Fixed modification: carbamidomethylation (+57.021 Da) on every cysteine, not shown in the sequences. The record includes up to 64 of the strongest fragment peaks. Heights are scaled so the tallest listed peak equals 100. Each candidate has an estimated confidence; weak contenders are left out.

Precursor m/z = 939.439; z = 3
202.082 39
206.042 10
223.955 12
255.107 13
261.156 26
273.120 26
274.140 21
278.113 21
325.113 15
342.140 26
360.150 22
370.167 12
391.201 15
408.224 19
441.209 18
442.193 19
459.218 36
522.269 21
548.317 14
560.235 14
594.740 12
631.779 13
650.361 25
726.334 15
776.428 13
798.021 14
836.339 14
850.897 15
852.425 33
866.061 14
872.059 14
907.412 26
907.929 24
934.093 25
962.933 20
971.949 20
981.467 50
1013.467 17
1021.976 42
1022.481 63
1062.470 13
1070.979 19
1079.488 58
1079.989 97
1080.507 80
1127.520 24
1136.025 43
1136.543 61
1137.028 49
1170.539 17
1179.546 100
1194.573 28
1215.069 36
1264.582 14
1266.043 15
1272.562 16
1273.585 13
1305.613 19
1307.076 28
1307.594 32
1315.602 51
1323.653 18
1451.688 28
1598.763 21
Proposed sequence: SVSNASLDTQNTFEQNVESDKNFNK, probability 99%
Modified residues: none; Formula: C117H182N34O47; Calculated mass: 2815.2897 Da; Protein match: mRNA-binding protein PUF3 (PUF3, Q07807); Position in protein: 205-229; Species: Saccharomyces cerevisiae; Measured neutral mass: 2815.295 Da
Fragment assignments: 261.16 is y2, 408.22 is y3, 522.27 is y4, 650.36 is y5, 852.43 is y7, 981.47 is y8, 1194.57 is y10, 1451.69 is y12, 726.33 is y12 2+, 1598.76 is y13, 907.41 is y15 2+, 1021.98 is y17 2+, 1079.49 is y18 2+, 1136.03 is y19 2+, 1179.55 is y20 2+, 1215.07 is y21 2+, 1315.60 is y23 2+, 274.14 is b3, 459.22 is b5, 391.20 is y3-NH3, 1305.61 is y11-NH3, 962.93 is y16-NH3 2+, 1013.47 is y17-NH3 2+, 1070.98 is y18-NH3 2+, 1127.52 is y19-NH3 2+, 1170.54 is y20-H2O 2+, 1307.08 is y23-NH3 2+, 370.17 is b4-H2O, 441.21 is b5-H2O, 442.19 is b5-NH3, 202.08 is int SN, 255.11 is int SNA-H2O, 273.12 is int SNA, 360.15 is int SNAS, 1022.48 is y17 2+ iso1, 1079.99 is y18 2+ iso1

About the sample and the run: The sample was prepared from Saccharomyces cerevisiae. The study asks how nucleocytoplasmic shuttling of the yeast mRNA decay factor Xrn1, imported by the karyopherin Kap120 through two nuclear localization sequences, controls mRNA synthesis and decay. Proteomics runs profile the interactome of FLAG-tagged Xrn1 purified from yeast. Sample conditions: treatment: anti-FLAG pull-down (bait Xrn1-FLAG); extract: SDS-PAGE in-gel tryptic digest. Peptides were generated by digestion with trypsin. Spectra were acquired by HCD fragmentation; the instrument was Q Exactive.